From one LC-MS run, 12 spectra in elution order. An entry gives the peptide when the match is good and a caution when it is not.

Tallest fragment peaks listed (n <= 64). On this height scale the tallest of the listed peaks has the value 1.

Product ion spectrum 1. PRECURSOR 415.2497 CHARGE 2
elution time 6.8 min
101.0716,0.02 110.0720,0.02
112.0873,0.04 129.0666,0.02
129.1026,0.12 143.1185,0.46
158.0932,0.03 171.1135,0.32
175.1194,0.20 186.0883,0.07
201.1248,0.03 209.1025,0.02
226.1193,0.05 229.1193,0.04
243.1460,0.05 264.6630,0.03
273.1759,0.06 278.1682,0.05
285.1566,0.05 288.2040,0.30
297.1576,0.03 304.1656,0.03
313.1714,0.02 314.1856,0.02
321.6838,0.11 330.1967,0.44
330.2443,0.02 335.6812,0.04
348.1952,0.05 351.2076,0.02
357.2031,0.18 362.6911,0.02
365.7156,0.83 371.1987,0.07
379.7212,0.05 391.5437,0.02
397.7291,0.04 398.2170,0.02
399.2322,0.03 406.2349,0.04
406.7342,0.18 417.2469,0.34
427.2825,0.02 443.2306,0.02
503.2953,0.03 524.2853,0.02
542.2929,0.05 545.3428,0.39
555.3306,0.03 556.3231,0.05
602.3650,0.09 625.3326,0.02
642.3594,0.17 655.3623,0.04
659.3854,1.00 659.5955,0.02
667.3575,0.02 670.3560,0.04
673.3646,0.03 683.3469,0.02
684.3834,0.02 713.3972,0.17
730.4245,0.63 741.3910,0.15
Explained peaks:
* 175.1194 = y1+ +R
* 288.2040 = y2+ +L
* 417.2469 = y3+ +E
* 545.3428 = y4+ +K
* 273.1759 = y4++
* 659.3854 = y5+ +N
* 330.1967 = y5++
* 730.4245 = y6+ +A
* 365.7156 = y6++
* 171.1135 = b2+ +VA
* 285.1566 = b3+ +N
* 542.2929 = b5+ +KE
* 158.0932 = y1-NH3+
* 399.2322 = y3-H2O+
* 264.6630 = y4-NH3++
* 642.3594 = y5-NH3+
* 321.6838 = y5-NH3++
* 713.3972 = y6-NH3+
* 357.2031 = y6-NH3++
* 524.2853 = b5-H2O+
* 143.1185 = a2+
* 406.7342 = precursor-NH3++
* 186.0883 = int. AN
* 243.1460 = int. NK
* 314.1856 = int. ANK
* 112.0873 = Imm-R-NH3
Top candidate: VANKELR (confidence 95%)
Mods: none; Formula: C35H64N12O11; Cleavages seen: 6 of 6; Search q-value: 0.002

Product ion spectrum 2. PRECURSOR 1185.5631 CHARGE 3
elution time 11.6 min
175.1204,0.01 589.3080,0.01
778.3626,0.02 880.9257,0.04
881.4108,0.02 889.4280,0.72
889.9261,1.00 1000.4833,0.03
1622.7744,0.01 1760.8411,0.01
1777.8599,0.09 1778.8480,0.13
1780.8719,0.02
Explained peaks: none
Top candidate: no reliable match

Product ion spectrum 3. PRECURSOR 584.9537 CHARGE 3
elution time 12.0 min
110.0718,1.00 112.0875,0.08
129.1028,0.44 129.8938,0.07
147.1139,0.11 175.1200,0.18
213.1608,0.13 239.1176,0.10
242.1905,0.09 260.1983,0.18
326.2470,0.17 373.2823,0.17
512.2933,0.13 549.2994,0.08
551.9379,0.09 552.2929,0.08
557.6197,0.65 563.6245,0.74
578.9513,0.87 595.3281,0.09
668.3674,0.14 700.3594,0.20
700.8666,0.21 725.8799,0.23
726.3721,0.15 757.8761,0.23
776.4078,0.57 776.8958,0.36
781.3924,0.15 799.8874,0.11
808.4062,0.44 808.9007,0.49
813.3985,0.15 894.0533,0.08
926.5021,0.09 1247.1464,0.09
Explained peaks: none
Top candidate: no confident match

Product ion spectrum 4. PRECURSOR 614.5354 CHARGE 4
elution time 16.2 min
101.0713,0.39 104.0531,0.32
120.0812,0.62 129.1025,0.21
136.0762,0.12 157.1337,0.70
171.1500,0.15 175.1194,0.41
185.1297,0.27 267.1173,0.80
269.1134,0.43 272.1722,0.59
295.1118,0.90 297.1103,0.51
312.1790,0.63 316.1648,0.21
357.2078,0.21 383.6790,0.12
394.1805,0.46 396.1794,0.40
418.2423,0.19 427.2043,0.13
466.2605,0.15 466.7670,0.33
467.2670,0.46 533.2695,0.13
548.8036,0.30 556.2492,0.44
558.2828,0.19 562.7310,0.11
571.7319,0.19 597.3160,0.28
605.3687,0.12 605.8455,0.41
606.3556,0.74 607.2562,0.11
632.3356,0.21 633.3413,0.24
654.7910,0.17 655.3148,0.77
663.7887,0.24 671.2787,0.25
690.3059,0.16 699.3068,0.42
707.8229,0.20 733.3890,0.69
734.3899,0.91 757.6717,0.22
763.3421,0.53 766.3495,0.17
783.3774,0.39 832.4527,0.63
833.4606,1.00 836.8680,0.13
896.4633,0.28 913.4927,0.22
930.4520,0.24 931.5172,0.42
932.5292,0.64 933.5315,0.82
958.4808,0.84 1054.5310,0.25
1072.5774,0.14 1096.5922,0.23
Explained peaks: none
Top candidate: no confident match
Seems to contain ions of: MYVVTVDRDK/2 at m/z 613.32, with b2+ 295.1118, b3+ 394.1805, y3+ 418.2423, y4+ 533.2695, y5+ 632.3356, y6+ 733.3890, y7+ 832.4527, y8+ 931.5172

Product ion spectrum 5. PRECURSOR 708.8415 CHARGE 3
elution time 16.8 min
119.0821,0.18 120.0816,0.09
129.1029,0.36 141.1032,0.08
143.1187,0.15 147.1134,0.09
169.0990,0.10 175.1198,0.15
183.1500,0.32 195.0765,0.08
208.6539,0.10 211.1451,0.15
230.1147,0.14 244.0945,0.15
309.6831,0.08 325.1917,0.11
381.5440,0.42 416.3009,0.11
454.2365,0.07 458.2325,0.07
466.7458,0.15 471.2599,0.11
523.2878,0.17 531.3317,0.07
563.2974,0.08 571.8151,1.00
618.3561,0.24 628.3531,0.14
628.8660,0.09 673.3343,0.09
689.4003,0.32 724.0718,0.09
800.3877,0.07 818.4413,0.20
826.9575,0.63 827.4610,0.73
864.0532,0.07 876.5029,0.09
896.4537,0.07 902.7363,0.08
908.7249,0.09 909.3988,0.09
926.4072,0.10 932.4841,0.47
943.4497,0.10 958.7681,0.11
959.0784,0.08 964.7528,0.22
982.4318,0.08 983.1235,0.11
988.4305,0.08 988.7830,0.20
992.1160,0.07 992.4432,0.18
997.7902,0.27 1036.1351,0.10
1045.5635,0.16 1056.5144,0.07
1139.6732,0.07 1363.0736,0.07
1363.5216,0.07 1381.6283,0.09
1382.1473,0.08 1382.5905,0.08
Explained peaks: none
Top candidate: unassigned

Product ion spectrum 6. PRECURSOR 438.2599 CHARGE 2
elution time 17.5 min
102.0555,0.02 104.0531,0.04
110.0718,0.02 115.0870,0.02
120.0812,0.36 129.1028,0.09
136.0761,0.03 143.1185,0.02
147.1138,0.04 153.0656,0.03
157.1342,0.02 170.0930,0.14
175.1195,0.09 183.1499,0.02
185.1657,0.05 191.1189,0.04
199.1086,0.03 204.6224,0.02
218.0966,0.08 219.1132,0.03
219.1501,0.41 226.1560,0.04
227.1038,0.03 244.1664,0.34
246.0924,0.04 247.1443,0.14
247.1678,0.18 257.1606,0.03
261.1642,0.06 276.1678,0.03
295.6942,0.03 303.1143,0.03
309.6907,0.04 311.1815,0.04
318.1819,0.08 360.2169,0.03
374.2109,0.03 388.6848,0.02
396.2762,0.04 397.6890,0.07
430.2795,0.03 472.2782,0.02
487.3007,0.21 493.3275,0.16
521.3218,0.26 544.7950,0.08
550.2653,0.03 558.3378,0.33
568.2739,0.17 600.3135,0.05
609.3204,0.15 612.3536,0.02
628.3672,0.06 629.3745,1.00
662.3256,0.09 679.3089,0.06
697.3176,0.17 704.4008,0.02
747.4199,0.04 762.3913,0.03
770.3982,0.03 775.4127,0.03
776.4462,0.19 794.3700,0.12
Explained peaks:
* 175.1195 = y1+ +R
* 430.2795 = y4+ +GVV
* 487.3007 = y5+ +G
* 558.3378 = y6+ +A
* 629.3745 = y7+ +A
* 776.4462 = y8+ +F
* 247.1443 = b2+ +VF
* 318.1819 = b3+ +A
* 257.1606 = y2-NH3+
* 612.3536 = y7-NH3+
* 219.1501 = a2+
* 191.1189 = int. FA-CO
* 219.1132 = int. FA
* 120.0812 = Imm-F
Top candidate: VFAAGGVVR (confidence 95%)
Mods: none; Formula: C40H66N12O10; Cleavages seen: 6 of 8; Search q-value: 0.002

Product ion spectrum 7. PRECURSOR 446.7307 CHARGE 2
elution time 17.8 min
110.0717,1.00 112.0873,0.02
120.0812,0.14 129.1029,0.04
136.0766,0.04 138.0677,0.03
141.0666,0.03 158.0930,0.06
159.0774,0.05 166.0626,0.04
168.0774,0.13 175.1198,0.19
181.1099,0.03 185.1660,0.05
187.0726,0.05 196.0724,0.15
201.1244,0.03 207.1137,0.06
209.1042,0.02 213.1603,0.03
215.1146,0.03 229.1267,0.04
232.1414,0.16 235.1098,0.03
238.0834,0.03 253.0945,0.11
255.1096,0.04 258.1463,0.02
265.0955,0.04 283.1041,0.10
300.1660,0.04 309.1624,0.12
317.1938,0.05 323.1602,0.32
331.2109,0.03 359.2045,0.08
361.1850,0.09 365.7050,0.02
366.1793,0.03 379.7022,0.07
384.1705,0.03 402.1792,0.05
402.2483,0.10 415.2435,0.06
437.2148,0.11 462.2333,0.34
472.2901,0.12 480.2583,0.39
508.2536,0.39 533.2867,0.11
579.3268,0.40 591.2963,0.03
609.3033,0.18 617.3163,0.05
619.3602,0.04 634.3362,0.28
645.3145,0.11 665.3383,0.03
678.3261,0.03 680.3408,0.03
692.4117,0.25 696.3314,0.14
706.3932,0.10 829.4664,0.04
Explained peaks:
* 175.1198 = y1+ +R
* 359.2045 = y3+ +SP
* 472.2901 = y4+ +I
* 619.3602 = y5+ +F
* 706.3932 = y6+ +S
* 187.0726 = b2+ +GE
* 158.0930 = y1-NH3+
* 159.0774 = a2+
* 112.0873 = Imm-R-NH3
* 120.0812 = Imm-F
Top candidate: GESFISPR (confidence 80%)

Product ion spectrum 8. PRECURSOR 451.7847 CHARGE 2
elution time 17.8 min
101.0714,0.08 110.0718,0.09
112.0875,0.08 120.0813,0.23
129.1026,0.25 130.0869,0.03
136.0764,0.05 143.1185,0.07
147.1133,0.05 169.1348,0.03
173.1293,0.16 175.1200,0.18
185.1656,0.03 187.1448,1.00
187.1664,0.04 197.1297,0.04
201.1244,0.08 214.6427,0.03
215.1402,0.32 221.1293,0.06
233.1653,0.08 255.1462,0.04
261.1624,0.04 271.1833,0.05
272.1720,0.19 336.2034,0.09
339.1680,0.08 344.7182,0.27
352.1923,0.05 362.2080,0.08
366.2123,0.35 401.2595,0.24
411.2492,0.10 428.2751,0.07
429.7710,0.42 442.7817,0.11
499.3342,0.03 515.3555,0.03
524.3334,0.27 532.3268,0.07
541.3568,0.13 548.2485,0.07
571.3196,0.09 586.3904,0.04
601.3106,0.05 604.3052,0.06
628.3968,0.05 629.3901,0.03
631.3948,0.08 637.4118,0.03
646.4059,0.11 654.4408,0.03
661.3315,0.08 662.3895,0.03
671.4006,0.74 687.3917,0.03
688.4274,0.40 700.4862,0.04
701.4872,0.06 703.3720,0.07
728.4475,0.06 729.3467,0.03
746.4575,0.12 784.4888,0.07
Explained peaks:
* 175.1200 = y1+ +R
* 272.1720 = y2+ +P
* 428.2751 = y3+ +R
* 541.3568 = y4+ +L
* 271.1833 = y4++
* 688.4274 = y5+ +F
* 344.7182 = y5++
* 401.2595 = y6++ +L
* 215.1402 = b2+ +TL
* 362.2080 = b3+ +F
* 631.3948 = b5+ +LR
* 728.4475 = b6+ +P
* 255.1462 = y2-NH3+
* 411.2492 = y3-NH3+
* 524.3334 = y4-NH3+
* 671.4006 = y5-NH3+
* 336.2034 = y5-NH3++
* 784.4888 = y6-NH3+
* 197.1297 = b2-H2O+
* 187.1448 = a2+
* 442.7817 = precursor-H2O++
* 233.1653 = int. LF-CO
* 261.1624 = int. LF
* 112.0875 = Imm-R-NH3
* 120.0813 = Imm-F
Top candidate: TLFLRPR (confidence 90%)
Mods: none; Formula: C42H71N13O9; Cleavages seen: 6 of 6; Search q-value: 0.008

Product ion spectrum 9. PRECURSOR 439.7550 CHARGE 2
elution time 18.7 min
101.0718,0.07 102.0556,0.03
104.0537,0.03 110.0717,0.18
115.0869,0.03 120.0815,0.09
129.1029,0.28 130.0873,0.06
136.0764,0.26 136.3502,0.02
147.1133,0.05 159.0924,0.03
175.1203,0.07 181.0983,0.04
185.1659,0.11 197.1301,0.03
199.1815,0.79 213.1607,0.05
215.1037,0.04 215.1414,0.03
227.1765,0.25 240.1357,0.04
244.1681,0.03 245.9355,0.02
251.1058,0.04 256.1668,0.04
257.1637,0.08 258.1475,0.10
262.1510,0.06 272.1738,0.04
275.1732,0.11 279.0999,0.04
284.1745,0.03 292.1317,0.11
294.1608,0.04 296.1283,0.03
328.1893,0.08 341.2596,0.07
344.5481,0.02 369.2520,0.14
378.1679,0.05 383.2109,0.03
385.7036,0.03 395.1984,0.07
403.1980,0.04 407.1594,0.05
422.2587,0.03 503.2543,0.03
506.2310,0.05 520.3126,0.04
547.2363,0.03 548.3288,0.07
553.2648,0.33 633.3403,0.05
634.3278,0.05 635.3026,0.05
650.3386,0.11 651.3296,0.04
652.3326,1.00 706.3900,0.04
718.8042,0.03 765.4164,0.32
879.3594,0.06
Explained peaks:
* 147.1133 = y1+ +K
* 275.1732 = y2+ +Q
* 553.2648 = y4+ +DY
* 652.3326 = y5+ +V
* 765.4164 = y6+ +L
* 383.2109 = y6++
* 227.1765 = b2+ +LL
* 129.1029 = y1-H2O+
* 130.0873 = y1-NH3+
* 257.1637 = y2-H2O+
* 258.1475 = y2-NH3+
* 634.3278 = y5-H2O+
* 635.3026 = y5-NH3+
* 199.1815 = a2+
* 185.1659 = int. LV-CO
* 213.1607 = int. LV
* 215.1037 = int. VD
* 251.1058 = int. DY-CO
* 279.0999 = int. DY
* 292.1317 = int. YQ
* 328.1893 = int. LVD
* 378.1679 = int. VDY
* 407.1594 = int. DYQ
* 101.0718 = Imm-Q
* 136.0764 = Imm-Y
Top candidate: LLVDYQK (confidence 75%)

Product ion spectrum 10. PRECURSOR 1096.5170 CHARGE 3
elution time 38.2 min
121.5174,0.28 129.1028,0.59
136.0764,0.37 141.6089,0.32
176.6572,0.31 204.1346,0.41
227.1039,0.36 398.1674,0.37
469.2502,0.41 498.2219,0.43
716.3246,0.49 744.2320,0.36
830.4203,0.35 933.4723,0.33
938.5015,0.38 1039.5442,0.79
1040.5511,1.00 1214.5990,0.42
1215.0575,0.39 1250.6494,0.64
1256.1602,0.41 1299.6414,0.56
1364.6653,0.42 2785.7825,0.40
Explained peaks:
* 204.1346 = y2+ +GK
* 716.3246 = y6+
* 1039.5442 = y9+ +PLI
* 1214.5990 = y21++
* 1299.6414 = y23++ +AV
* 129.1028 = y1-H2O+
* 1250.6494 = y11-H2O+
* 744.2320 = b7-NH3+
* 398.1674 = int. YYA
* 136.0764 = Imm-Y
* 1040.5511 = y9+ isotope
Top candidate: SDDNEEAVANRLDVYEAQTQPLIDYYAGK (confidence 60%)

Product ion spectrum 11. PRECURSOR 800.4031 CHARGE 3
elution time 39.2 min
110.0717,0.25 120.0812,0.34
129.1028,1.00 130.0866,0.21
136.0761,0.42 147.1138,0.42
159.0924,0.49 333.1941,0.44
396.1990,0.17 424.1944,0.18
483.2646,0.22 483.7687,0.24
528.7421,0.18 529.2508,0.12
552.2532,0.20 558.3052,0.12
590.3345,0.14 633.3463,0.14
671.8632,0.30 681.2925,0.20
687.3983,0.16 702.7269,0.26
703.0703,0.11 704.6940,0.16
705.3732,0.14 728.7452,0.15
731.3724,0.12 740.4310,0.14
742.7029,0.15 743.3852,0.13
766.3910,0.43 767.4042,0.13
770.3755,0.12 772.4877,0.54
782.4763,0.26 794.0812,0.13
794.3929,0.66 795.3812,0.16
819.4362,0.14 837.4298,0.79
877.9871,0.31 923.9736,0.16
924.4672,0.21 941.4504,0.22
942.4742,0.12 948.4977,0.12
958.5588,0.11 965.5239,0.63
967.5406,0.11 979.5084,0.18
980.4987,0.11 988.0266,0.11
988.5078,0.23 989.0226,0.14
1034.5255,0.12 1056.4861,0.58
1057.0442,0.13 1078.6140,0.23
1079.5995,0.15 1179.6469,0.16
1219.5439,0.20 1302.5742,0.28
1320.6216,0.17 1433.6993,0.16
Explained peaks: none
Top candidate: no reliable match

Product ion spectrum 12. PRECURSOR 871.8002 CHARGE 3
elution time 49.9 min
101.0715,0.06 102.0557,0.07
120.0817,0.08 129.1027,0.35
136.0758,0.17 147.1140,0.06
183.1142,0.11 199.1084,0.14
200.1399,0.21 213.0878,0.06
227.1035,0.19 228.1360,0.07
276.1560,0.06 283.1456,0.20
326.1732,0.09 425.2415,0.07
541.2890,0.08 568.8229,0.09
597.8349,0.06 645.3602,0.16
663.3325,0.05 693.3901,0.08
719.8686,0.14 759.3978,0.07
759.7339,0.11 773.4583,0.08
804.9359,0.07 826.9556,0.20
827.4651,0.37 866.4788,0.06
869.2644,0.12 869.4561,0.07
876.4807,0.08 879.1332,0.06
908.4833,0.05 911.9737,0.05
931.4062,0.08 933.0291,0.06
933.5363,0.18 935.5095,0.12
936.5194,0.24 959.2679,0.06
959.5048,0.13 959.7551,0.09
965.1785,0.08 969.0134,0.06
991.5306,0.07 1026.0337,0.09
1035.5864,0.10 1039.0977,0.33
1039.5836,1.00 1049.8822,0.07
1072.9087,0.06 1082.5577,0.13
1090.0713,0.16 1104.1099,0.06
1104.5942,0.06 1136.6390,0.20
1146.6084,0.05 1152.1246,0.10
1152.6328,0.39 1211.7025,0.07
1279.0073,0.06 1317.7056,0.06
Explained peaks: none
Top candidate: unidentified

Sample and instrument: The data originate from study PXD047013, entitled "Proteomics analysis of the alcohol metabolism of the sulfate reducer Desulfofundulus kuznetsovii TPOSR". The origin of the sample is Desulfofundulus sp. TPOSR. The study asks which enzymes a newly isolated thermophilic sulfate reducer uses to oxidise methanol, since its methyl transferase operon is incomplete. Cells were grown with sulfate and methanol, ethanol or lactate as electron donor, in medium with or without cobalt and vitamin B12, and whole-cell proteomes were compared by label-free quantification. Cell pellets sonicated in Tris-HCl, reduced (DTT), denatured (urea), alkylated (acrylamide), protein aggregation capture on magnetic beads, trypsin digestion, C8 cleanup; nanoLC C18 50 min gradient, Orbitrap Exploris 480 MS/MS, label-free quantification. Experimental condition: strain: TPOSR (DSM 110707); genome: GCF_011393055.1; material: cells; treatment: lactate (20 mM) as electron donor; time: mid-exponential phase. Digest: trypsin. Spectra were recorded on Orbitrap Exploris 480 using HCD fragmentation.